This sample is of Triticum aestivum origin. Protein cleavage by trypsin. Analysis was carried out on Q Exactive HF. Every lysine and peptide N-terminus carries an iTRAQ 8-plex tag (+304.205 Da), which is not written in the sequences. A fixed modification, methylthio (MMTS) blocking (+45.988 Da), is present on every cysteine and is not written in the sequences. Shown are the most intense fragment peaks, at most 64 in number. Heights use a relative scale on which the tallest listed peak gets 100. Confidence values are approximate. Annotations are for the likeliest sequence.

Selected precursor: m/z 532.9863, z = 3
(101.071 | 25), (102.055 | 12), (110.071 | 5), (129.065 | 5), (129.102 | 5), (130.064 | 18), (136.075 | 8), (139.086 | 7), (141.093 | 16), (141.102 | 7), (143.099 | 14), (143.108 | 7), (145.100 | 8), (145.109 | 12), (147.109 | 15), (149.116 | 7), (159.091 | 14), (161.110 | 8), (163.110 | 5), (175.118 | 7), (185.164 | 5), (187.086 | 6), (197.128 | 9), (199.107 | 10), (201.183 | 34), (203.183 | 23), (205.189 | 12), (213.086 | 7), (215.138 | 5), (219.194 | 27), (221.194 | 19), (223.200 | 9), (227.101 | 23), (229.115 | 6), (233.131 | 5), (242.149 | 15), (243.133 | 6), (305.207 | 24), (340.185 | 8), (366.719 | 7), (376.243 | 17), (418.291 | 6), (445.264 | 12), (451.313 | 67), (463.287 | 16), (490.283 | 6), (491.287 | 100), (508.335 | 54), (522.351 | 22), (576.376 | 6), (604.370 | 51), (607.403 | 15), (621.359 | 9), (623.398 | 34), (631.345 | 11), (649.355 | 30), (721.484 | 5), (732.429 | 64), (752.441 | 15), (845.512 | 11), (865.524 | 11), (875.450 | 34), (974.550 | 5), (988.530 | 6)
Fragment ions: 451.31 = y1 +K; 522.35 = y2 +A; 623.40 = y3 +T; 752.44 = y4 +E; 865.52 = y5 +I; 491.29 = b1 +W; 604.37 = b2 +I; 732.43 = b3 +Q; 845.51 = b4 +I; 974.55 = b5 +E; 463.29 = a1; 576.38 = a2; 101.07 = Q immonium; 102.06 = E immonium; 159.09 = W immonium; 305.21 = tag ion
Call: WIQIETAK
How sure: fairly high
Modifications: only the fixed ones; Theoretical neutral mass: 1595.9497 Da; Precursor error: -7.9 ppm; Bond coverage: 7 of 7; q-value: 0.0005; Precursor neutral mass: 1595.937 Da; Residues whose order the peaks leave open: none